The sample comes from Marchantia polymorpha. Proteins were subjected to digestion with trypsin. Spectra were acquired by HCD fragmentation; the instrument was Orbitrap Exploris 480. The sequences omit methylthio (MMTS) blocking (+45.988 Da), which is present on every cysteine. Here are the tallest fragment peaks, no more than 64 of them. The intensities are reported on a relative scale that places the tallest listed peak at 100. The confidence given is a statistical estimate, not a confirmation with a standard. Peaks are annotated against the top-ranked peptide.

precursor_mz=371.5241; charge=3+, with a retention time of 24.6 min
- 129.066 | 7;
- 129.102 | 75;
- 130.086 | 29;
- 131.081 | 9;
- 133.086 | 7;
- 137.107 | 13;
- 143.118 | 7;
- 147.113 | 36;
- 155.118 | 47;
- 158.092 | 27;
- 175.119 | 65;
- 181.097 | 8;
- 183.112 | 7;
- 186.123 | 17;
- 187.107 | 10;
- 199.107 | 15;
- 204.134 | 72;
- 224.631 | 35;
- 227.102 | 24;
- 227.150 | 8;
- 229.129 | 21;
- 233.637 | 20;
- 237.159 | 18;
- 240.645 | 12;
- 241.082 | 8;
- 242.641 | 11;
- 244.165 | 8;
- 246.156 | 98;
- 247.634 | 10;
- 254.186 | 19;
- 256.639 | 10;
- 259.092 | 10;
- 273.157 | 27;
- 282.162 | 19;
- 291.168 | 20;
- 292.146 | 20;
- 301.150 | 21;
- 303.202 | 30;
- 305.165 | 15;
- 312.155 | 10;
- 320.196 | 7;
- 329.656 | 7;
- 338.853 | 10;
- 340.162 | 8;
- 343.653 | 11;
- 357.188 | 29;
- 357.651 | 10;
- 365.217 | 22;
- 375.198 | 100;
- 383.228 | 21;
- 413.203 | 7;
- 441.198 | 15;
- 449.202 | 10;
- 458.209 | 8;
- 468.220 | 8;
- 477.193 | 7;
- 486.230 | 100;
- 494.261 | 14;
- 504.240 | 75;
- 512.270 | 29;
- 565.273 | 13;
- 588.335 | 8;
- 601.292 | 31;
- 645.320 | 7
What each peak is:
ion	m/z
y1 +R	175.119
y2 +A	246.156
y3 +E	375.198
y4 +E	504.240
y5 +P	601.292
y5^2+	301.150
b2 +(+26)-VK	254.186
b3 +E	383.228
b4 +E	512.270
b4^2+	256.639
b5^2+ +P	305.165
y1-NH3	158.092
y2-NH3	229.129
y3-H2O	357.188
y4-H2O	486.230
y5-H2O^2+	292.146
b2-NH3	237.159
b3-H2O	365.217
b3-H2O^2+	183.112
b4-H2O	494.261
b4-H2O^2+	247.634
int EP-CO	199.107
int EP	227.102
int EE-H2O	241.082
int EE	259.092
Proposed sequence: (+26)-VKEEPEEAR
Probability: 85%
Close rivals: something else (15%)
Mods: an acetaldehyde adduct on the N-terminus | Calculated monoisotopic mass: 1111.5510 Da | Mass error: -0.4 ppm | Matched intensity: 55% | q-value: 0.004 | From protein: Uncharacterized protein (AXG93_4486s1110, A0A176W938) | Protein positions: 420-428 | Taxon: Marchantia polymorpha | Residues the ladder does not order: V1-K2